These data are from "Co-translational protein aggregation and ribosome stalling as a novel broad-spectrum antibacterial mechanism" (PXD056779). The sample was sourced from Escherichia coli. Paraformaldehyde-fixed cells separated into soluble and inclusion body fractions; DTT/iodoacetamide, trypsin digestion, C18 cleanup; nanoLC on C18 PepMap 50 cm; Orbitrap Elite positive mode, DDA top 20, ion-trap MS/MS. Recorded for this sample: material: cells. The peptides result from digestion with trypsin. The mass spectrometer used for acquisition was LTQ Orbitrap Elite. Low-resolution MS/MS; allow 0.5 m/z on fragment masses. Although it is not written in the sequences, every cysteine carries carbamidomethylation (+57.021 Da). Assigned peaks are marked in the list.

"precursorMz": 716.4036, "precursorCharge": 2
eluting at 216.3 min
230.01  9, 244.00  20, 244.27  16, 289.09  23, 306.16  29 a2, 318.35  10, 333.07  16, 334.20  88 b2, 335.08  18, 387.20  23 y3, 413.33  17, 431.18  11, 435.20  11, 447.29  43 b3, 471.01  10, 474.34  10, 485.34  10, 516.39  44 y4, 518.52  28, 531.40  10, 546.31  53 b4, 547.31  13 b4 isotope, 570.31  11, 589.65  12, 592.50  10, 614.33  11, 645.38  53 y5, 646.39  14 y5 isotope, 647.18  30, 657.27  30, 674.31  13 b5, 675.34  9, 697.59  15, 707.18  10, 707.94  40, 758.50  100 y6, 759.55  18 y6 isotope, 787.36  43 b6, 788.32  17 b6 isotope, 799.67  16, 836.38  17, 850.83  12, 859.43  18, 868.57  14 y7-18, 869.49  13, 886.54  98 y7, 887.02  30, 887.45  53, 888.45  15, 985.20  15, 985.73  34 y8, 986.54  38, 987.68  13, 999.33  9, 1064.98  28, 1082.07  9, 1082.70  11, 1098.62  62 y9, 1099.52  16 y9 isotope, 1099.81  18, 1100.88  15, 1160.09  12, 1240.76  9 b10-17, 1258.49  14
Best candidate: WFLVQIEELVR (99%)
PTMs: none
Mass error: +0.3 ppm
Share of listed intensity explained: 51%
Bonds covered: 7 of 10
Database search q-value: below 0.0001
Protein: Carbamoyl phosphate synthase large chain (carB, P63737)
Taxon: Escherichia coli
Neutral mass: 1430.793 Da
Order not fixed by the main ion series: W1-F2, L9-R11